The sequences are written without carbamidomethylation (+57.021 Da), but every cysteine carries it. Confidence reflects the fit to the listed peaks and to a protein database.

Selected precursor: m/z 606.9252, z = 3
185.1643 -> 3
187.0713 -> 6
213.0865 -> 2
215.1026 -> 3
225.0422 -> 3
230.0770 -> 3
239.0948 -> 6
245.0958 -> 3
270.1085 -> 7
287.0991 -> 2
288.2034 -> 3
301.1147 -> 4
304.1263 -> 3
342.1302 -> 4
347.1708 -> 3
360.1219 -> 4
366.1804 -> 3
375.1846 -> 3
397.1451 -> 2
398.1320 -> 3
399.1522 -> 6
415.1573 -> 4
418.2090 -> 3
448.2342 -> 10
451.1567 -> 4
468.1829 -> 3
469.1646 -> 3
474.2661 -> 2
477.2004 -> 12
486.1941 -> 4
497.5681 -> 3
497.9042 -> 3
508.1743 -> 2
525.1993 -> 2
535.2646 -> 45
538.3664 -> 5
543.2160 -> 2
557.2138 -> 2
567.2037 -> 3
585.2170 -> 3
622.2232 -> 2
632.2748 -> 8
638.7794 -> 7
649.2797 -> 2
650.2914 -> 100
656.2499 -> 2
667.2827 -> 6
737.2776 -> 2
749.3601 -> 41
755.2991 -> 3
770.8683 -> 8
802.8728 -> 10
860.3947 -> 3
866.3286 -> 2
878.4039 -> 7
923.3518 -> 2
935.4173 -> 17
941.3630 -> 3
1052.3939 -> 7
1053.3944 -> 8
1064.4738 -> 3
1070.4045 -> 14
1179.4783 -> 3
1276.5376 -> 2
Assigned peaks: y2 +LR 288.20, y3 +C 448.23, y4 +S 535.26, y5 +D 650.29, y6 +V 749.36, y6^2 375.18, y7 +E 878.40, y8 +G 935.42, y9 +E 1064.47, y11 +PD 1276.54, y11^2 638.78, y12^2 +G 667.28, b3 +GGD 230.08, b4 +G 287.10, b5 +Q 415.16, b6 +A 486.19, b7 +G 543.22, b9 +PD 755.30, b11 +EG 941.36, b12 +E 1070.40, y5-H2O 632.27, y6-H2O^2 366.18, y7-H2O 860.39, b5-H2O 397.15, b5-NH3 398.13, b6-H2O 468.18, b6-NH3 469.16, b7-H2O 525.20, b9-H2O 737.28, b10-H2O 866.33, b11-H2O 923.35, b12-H2O 1052.39, int(EG) 187.07, int(PD) 213.09, int(VD) 215.10, int(GPD) 270.11, int(DGQ) 301.11, int(PDE) 342.13, int(GPDE) 399.15, b12-H2O isotope 1053.39
Sequences that fit:
* GGDGQAGPDEGEVDSCLR, 99%
Modifications: only the fixed ones | Molecular formula: C70H111N23O32S | Cleavages seen: 13 of 17 | From protein: Actin-related protein 2/3 complex subunit 5 (ARPC5, O15511) | Protein positions: 30-47 | Organism: Homo sapiens | Precursor neutral mass: 1817.754 Da | Stretches of unproven order: G1-D3, P8-D9, L17-R18

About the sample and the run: In terms of species, the sample is from Homo sapiens. Sample conditions: material: exosomes (extracellular vesicles) from AML blasts; clinical group: acute myeloid leukemia; method: LC-MS/MS, Q Exactive. Ions fragmented via HCD.